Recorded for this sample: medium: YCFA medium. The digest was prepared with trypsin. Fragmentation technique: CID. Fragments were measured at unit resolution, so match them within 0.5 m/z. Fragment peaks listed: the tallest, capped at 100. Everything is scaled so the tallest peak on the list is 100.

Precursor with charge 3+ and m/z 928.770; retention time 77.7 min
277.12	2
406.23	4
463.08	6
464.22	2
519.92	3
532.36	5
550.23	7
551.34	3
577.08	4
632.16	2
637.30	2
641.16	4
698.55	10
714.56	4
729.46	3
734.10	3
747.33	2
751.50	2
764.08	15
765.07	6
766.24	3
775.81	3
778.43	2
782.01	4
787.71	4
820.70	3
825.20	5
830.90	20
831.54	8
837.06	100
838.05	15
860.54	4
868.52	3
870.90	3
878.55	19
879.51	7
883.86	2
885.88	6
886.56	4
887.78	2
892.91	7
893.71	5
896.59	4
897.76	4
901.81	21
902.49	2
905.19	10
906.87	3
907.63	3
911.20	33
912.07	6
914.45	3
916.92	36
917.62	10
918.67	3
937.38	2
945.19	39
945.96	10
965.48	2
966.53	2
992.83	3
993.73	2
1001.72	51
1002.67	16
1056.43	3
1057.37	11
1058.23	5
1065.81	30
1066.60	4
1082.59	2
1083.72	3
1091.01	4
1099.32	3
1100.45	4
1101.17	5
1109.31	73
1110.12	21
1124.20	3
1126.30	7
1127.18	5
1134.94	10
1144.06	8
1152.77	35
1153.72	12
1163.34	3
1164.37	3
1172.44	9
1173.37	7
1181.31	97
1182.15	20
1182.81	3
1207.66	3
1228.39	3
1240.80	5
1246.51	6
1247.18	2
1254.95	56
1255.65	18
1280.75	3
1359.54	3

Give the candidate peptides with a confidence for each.
EFFGSSQLSQFMDQNNPLSELTHK, confident

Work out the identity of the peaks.
277.12,b2
550.23,b5-H2O
551.34,b5-H2O isotope
637.30,b6-H2O
698.55,y12 2+
764.08,y13 2+
830.90,y22-H2O 3+
837.06,y22 3+ or y14 2+
878.55,b8-H2O
879.51,b8-H2O isotope
901.81,y15 2+
945.19,y16 2+
965.48,b9-H2O
1001.72,y17 2+
1065.81,y18 2+
1109.31,y19 2+
1134.94,b20-H2O 2+
1152.77,y20 2+ or y10
1172.44,y21-H2O 2+ or y21-NH3 2+
1181.31,y21 2+
1254.95,y22 2+
1280.75,y11